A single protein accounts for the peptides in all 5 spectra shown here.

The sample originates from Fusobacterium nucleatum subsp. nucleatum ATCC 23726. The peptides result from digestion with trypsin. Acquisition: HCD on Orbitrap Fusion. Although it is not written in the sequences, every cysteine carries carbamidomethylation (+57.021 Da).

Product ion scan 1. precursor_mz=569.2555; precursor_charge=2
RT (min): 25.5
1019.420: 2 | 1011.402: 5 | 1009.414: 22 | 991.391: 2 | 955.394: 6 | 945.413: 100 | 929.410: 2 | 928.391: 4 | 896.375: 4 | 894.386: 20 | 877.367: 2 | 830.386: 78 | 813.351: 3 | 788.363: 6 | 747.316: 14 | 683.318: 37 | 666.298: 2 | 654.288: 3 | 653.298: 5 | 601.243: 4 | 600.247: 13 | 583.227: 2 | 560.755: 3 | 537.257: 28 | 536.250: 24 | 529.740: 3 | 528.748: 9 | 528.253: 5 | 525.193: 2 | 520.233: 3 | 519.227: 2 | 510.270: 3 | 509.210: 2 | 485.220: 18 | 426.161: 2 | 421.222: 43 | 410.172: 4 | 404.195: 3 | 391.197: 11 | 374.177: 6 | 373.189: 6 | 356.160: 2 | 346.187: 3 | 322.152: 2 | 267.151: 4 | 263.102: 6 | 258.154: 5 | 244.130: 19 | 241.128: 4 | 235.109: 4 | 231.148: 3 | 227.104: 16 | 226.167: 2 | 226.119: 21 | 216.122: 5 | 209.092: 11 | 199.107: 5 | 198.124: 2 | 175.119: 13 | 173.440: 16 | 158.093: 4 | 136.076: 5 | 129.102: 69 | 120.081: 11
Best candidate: KDFFDYM(+15.99)R
ID confidence: 99%
Explained peaks:
m/z 175.119: y1
m/z 322.152: y2
m/z 485.220: y3
m/z 600.247: y4
m/z 747.316: y5
m/z 894.386: y6
m/z 1009.414: y7
m/z 244.130: b2
m/z 391.197: b3
m/z 653.298: b5
m/z 158.093: y1-NH3
m/z 421.222: y3-CH4SO
m/z 536.250: y4-CH4SO
m/z 583.227: y4-NH3
m/z 683.318: y5-CH4SO
m/z 830.386: y6-CH4SO
m/z 877.367: y6-NH3
m/z 945.413: y7-CH4SO
m/z 991.391: y7-H2O
m/z 226.119: b2-H2O
m/z 227.104: b2-NH3
m/z 373.189: b3-H2O
m/z 374.177: b3-NH3
m/z 537.257: precursor-CH4SO^2+
m/z 410.172: internal DFF
m/z 120.081: imm F
m/z 136.076: imm Y

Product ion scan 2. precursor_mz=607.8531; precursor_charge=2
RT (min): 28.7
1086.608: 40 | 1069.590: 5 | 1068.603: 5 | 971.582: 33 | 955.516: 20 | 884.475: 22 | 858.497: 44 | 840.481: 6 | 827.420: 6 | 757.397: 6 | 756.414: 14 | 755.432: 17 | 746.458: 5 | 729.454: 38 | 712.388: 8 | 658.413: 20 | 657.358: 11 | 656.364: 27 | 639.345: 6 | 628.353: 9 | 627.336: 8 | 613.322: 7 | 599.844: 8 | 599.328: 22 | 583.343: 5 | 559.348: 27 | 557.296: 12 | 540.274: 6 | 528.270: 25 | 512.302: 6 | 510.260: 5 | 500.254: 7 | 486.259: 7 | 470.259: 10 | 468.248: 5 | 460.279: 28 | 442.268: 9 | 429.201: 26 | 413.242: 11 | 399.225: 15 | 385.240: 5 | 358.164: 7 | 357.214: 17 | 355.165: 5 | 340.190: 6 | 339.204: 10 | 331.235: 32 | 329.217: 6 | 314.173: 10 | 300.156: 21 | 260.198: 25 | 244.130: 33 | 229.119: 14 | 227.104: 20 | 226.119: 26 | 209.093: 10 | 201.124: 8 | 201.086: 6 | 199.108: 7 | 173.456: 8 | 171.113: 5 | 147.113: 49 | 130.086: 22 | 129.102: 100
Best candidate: KDIEAVVEALK
ID confidence: 99%
Explained peaks:
m/z 147.113: y1
m/z 260.198: y2
m/z 331.235: y3
m/z 460.279: y4
m/z 559.348: y5
m/z 658.413: y6
m/z 729.454: y7
m/z 858.497: y8
m/z 971.582: y9
m/z 1086.608: y10
m/z 244.130: b2
m/z 357.214: b3
m/z 486.259: b4
m/z 557.296: b5
m/z 656.364: b6
m/z 755.432: b7
m/z 884.475: b8
m/z 955.516: b9
m/z 1068.603: b10
m/z 129.102: y1-H2O
m/z 130.086: y1-NH3
m/z 442.268: y4-H2O
m/z 840.481: y8-H2O
m/z 1069.590: y10-NH3
m/z 226.119: b2-H2O
m/z 227.104: b2-NH3
m/z 339.204: b3-H2O
m/z 340.190: b3-NH3
m/z 468.248: b4-H2O
m/z 540.274: b5-NH3
m/z 329.217: a3
m/z 171.113: internal AV
m/z 201.086: internal EA
m/z 201.124: internal DI-CO
m/z 229.119: internal DI
m/z 300.156: internal EAV
m/z 314.173: internal IEA
m/z 358.164: internal DIE
m/z 399.225: internal EAVV
m/z 413.242: internal IEAV
m/z 429.201: internal DIEA

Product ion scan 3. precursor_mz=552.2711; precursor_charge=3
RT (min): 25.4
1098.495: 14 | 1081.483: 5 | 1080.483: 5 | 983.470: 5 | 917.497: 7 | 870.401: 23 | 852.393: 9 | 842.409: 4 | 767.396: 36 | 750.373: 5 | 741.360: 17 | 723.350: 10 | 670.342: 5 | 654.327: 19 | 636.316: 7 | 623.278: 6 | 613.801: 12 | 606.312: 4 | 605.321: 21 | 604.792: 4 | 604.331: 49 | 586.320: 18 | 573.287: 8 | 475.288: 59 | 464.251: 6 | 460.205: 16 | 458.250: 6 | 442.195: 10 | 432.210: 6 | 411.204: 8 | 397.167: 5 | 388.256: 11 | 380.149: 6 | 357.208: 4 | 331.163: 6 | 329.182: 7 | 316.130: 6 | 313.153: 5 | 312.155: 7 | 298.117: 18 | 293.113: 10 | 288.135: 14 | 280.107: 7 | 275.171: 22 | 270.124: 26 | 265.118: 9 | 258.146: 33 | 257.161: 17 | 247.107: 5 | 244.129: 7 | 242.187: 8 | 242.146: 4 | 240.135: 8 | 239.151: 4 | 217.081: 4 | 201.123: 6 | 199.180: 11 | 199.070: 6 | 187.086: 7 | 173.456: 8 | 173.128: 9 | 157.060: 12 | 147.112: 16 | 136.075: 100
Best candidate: EWLKDSEYESLQK
ID confidence: 99%
Explained peaks:
m/z 147.112: y1
m/z 275.171: y2
m/z 388.256: y3
m/z 475.288: y4
m/z 604.331: y5
m/z 767.396: y6
m/z 983.470: y8
m/z 1098.495: y9
m/z 613.801: y10^2+
m/z 670.342: y11^2+
m/z 316.130: b2
m/z 257.161: y2-H2O
m/z 258.146: y2-NH3
m/z 586.320: y5-H2O
m/z 750.373: y6-NH3
m/z 1080.483: y9-H2O
m/z 604.792: y10-H2O^2+
m/z 298.117: b2-H2O
m/z 411.204: b3-H2O
m/z 654.327: b5-H2O
m/z 741.360: b6-H2O
m/z 870.401: b7-H2O
m/z 288.135: a2
m/z 173.128: internal SL-CO
m/z 199.070: internal SE-H2O
m/z 201.123: internal SL
m/z 217.081: internal SE
m/z 242.187: internal LK
m/z 244.129: internal KD
m/z 265.118: internal EY-CO
m/z 293.113: internal EY
m/z 313.153: internal KDS-H2O
m/z 329.182: internal SLQ
m/z 331.163: internal KDS
m/z 460.205: internal KDSE
m/z 136.075: imm Y
m/z 1081.483: y9-H2O 13C

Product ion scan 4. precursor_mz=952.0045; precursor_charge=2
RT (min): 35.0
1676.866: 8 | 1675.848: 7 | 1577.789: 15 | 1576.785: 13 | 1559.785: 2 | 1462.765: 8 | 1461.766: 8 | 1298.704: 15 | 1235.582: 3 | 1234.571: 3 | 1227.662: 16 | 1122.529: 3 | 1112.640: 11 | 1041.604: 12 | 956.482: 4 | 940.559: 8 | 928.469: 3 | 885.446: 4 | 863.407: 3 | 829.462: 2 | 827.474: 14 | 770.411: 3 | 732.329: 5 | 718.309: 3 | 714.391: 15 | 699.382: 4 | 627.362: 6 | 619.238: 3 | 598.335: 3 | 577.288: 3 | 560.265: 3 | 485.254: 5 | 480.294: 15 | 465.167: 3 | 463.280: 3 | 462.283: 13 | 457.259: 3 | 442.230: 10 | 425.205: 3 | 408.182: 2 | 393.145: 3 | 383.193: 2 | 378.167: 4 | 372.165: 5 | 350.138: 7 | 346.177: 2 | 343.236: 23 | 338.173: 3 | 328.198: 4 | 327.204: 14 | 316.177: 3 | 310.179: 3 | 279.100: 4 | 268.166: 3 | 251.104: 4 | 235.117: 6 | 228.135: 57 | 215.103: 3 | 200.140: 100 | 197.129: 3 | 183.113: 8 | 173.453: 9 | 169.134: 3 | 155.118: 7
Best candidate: NIVDYADATILSFHPVK
ID confidence: 99%
Explained peaks:
m/z 343.236: y3
m/z 480.294: y4
m/z 627.362: y5
m/z 714.391: y6
m/z 827.474: y7
m/z 940.559: y8
m/z 1041.604: y9
m/z 1112.640: y10
m/z 1227.662: y11
m/z 1298.704: y12
m/z 1461.766: y13
m/z 1576.785: y14
m/z 1675.848: y15
m/z 228.135: b2
m/z 327.204: b3
m/z 442.230: b4
m/z 462.283: y4-H2O
m/z 1559.785: y14-NH3
m/z 310.179: b3-NH3
m/z 425.205: b4-NH3
m/z 200.140: a2
m/z 169.134: internal PV-CO
m/z 197.129: internal PV
m/z 215.103: internal VD
m/z 235.117: internal HP
m/z 372.165: internal SFH
m/z 378.167: internal VDY
m/z 1462.765: y13 13C
m/z 1577.789: y14 13C
m/z 1676.866: y15 13C

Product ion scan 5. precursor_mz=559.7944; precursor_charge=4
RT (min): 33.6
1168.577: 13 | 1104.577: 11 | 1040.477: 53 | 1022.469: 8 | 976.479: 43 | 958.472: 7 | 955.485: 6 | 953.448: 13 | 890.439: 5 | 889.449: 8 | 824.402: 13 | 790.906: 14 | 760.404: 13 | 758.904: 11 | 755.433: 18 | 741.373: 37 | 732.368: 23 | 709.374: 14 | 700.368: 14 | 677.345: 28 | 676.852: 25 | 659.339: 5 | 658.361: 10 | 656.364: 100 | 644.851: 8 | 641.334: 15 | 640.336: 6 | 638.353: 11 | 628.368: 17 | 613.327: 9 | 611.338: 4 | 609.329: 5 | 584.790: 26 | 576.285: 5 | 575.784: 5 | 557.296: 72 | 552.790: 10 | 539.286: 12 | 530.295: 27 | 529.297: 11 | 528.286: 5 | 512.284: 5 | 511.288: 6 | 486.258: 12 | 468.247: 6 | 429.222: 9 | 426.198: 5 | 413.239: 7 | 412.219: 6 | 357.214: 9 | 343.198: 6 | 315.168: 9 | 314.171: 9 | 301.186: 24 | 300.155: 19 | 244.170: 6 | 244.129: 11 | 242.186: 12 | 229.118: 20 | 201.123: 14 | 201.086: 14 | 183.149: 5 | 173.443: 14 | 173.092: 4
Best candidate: KDIEAVVEALKSEFM(+15.99)TQGPK
ID confidence: 99%
Explained peaks:
m/z 301.186: y3
m/z 530.295: y5
m/z 824.402: y7
m/z 953.448: y8
m/z 1040.477: y9
m/z 1168.577: y10
m/z 584.790: y10^2+
m/z 641.334: y11^2+
m/z 676.852: y12^2+
m/z 741.373: y13^2+
m/z 790.906: y14^2+
m/z 244.129: b2
m/z 357.214: b3
m/z 486.258: b4
m/z 557.296: b5
m/z 656.364: b6
m/z 755.433: b7
m/z 412.219: y4-NH3
m/z 512.284: y5-H2O
m/z 760.404: y7-CH4SO
m/z 889.449: y8-CH4SO
m/z 976.479: y9-CH4SO
m/z 1022.469: y9-H2O
m/z 1104.577: y10-CH4SO
m/z 552.790: y10-CH4SO^2+
m/z 575.784: y10-H2O^2+
m/z 609.329: y11-CH4SO^2+
m/z 644.851: y12-CH4SO^2+
m/z 709.374: y13-CH4SO^2+
m/z 732.368: y13-H2O^2+
m/z 758.904: y14-CH4SO^2+
m/z 468.247: b4-H2O
m/z 539.286: b5-H2O
m/z 638.353: b6-H2O
m/z 529.297: a5
m/z 628.368: a6
m/z 173.092: internal EA-CO
m/z 201.086: internal EA
m/z 201.123: internal DI-CO
m/z 229.118: internal DI
m/z 242.186: internal LK
m/z 300.155: internal EAV
m/z 314.171: internal IEA
m/z 413.239: internal IEAV
m/z 576.285: y10-H2O^2+ 13C

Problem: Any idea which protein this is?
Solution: UDP-4-keto-6-deoxy-N-acetylglucosamine 4-aminotransferase (pseC, D5RFF7).

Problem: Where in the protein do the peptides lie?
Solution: KDIEAVVEALK (14-24), KDIEAVVEALKSEFMTQGPK (14-33), NIVDYADATILSFHPVK (168-184), EWLKDSEYESLQK (289-301), KDFFDYMR (323-330).

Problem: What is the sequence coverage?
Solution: 58 of 400 residues; coverage 14%.